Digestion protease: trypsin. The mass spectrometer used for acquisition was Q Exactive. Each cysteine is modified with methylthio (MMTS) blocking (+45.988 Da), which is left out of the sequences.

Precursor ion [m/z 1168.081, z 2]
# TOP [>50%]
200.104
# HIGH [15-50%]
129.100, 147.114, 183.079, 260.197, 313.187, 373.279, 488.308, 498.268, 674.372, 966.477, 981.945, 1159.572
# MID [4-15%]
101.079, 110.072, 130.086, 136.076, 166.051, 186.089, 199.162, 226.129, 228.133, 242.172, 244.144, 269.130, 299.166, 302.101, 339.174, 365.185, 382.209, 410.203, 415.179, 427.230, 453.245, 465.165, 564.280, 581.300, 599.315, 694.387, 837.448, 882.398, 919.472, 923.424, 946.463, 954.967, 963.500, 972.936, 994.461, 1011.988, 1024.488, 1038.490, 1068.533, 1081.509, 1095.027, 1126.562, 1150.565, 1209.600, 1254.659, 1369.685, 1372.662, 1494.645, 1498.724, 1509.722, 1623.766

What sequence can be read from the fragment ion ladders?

The precursor is at m/z 1168.081, its charge is 2+, and its neutral mass is 2334.147 Da.

y ladder as read from the C-terminus, with water plus a proton (19.018) as the base:
y1 147.114: +128.096 = K
y2 260.197: +113.083 = L/I
y3 373.279: +113.082 = L/I
y4 488.308: +115.029 = D
y ion 674.372: +186.064 = a gap that may be W, or A + D, or E + G (this step gives no order)
y ion 966.477: +292.105 = a gap that may be E + Y (this step gives no order)
y ion 1081.509: +115.032 = D
y ion 1209.600: +128.091 = K
y ion 1372.662: +163.062 = Y
y ion 1509.722: +137.060 = H
y ion 1623.766: +114.044 = N
The last y ion falls 711.39 short of MH+, which corresponds to a stretch that the mass alone does not identify

b-ion ladder, read starting at the N-terminus, from a single proton (1.007):
b2 200.104: +199.097 = a gap that may be A + Q (this step gives no order)
b3 313.187: +113.083 = L/I
b4 427.230: +114.043 = N
b5 498.268: +71.038 = A
b6 599.315: +101.047 = T
b ion 963.500: +364.185 = a stretch that the mass alone does not identify
b ion 1126.562: +163.062 = Y
b ion 1254.659: +128.097 = K
b ion 1369.685: +115.026 = D
b ion 1498.724: +129.039 = E

Given the precursor mass, the b ion at 599.315 and the y ion at 1623.766 break bonds that are 113.08 apart: L/I
Given the precursor mass, the b ion at 1498.724 and the y ion at 674.372 break bonds that are 163.07 apart: Y

Result: [199.097]LNATLNHYKDEY[186.064]DLLK, incomplete where a mass is shown. I and L are not distinguished.

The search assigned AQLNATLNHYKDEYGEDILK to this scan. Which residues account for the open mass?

199.097: AQ, 199.096 by calculation
186.064: GE, 186.064 by calculation
Whole peptide: calculated 2334.149 Da, measured 2334.147.

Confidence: 0.99
Peak identities: imm. H at 110.072 | y1-17 at 130.086 | imm. Y at 136.076 | y1 at 147.114 | b2-17 at 183.079 | internal-NA at 186.089 | b2 at 200.104 | internal-LN at 228.133 | y2 at 260.197 | internal-GED at 302.101 | b3 at 313.187 | y3 at 373.279 | b4-17 at 410.203 | b4 at 427.230 | internal-DEYG at 465.165 | y4 at 488.308 | b5 at 498.268 | b6-18 at 581.300 | b6 at 599.315 | y6 at 674.372 | b7-18 at 694.387 | y16(2+) at 954.967 | b9 at 963.500 | y8 at 966.477 | b17-18(2+) at 972.936 | b17(2+) at 981.945 | y17(2+) at 1011.988 | b18(2+) at 1038.490 | y18(2+) at 1068.533 | y9 at 1081.509 | b19(2+) at 1095.027 | b10 at 1126.562 | precursor-17(2+) at 1159.572 | y10 at 1209.600 | b11 at 1254.659 | b12 at 1369.685 | y11 at 1372.662 | b13 at 1498.724 | y12 at 1509.722 | y13 at 1623.766